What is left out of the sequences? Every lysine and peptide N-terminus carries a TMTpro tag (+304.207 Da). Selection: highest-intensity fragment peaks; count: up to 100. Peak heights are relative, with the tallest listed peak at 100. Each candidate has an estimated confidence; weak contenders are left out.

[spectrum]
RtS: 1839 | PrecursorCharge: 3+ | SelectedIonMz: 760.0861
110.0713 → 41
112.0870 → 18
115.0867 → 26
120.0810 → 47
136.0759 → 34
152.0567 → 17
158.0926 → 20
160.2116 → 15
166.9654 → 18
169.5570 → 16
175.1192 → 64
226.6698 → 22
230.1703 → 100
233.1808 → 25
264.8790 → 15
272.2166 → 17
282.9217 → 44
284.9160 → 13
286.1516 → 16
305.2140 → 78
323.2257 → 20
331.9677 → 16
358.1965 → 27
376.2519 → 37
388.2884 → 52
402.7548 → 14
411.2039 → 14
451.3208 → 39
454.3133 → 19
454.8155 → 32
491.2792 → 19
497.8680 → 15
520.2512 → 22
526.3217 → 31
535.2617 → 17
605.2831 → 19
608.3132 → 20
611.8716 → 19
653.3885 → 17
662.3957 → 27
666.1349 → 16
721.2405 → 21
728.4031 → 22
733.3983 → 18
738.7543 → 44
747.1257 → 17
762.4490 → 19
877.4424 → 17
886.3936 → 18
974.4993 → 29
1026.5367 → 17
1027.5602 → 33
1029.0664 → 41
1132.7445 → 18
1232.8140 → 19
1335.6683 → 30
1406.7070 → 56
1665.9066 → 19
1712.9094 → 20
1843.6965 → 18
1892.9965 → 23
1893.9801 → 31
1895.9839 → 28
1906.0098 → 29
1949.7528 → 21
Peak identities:
  175.1192 y1
  608.3132 y6
  376.2519 b1
  611.8716 b8^2+
  662.3957 b9^2+
  762.4490 b11^2+
  158.0926 y1-NH3
  286.1516 y3-NH3
  520.2512 y5-NH3
  1335.6683 y15-CH4SO
  1406.7070 y16-CH4SO
  653.3885 b9-H2O^2+
  738.7543 precursor-CH4SO^3+
  112.0870 imm R-NH3
  136.0759 imm Y
  305.2140 tag ion
Best match: AKAGAGSATLSM(+15.99)AYAGAR
Conf.: probable
Other contenders: none
Calculated monoisotopic mass: 2277.2396 Da | Precursor error: -1.4 ppm | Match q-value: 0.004 | Protein match: Malate dehydrogenase, mitochondrial (MDH2, P40926) | Taxon: Homo sapiens

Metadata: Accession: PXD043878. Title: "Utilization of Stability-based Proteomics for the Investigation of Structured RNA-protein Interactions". The material is from Homo sapiens. Cleavage enzyme: trypsin. Fragment spectra were generated by HCD and measured on Orbitrap Exploris 480.